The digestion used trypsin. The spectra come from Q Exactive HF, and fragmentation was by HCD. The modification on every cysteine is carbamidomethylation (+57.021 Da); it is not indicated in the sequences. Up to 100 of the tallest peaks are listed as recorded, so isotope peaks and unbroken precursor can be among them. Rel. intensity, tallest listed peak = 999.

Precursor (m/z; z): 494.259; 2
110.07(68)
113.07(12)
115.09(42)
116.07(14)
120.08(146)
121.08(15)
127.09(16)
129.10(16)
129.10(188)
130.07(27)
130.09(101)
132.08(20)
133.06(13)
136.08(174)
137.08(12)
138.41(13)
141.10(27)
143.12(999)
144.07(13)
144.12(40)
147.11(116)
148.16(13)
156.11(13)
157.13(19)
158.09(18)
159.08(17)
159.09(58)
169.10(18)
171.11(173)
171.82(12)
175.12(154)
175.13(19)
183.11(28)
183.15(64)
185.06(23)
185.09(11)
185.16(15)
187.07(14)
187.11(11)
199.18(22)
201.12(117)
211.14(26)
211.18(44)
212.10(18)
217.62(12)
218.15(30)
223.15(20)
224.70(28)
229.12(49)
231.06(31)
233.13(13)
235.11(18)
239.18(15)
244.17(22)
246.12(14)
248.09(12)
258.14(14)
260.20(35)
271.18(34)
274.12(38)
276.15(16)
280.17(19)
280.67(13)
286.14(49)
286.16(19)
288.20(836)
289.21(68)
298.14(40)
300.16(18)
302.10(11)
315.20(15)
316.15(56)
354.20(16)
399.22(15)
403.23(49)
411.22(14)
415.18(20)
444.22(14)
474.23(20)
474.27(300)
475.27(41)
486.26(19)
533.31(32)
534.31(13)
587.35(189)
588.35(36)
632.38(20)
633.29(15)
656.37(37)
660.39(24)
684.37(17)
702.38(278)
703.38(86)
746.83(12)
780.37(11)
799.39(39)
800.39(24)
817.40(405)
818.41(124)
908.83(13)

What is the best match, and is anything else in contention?
GLDDIADIR
Estimated confidence: confident
Competing matches: -

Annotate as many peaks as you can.
  175.12 y1
  288.20 y2
  403.23 y3
  474.27 y4
  587.35 y5
  702.38 y6
  817.40 y7
  171.11 b2
  286.14 b3
  158.09 y1-NH3
  271.18 y2-NH3
  684.37 y6-H2O
  799.39 y7-H2O
  143.12 a2
  258.14 a3
  159.08 int(AD-CO)
  187.07 int(AD)
  201.12 int(LD-CO)
  229.12 int(LD)
  231.06 int(DD)
  300.16 int(DIA)
  415.18 int(DDIA)
  144.12 a2 iso1
  289.21 y2 iso1
  475.27 y4 iso1
  588.35 y5 iso1
  703.38 y6 iso1
  800.39 y7-H2O iso1
  818.41 y7 iso1

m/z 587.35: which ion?
Identity of m/z 587.35: y5 - the last 5 residues (IADIR), charge 1+.

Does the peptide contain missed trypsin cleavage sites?
None.

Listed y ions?
y1, y2, y3, y4, y5, y6 and y7.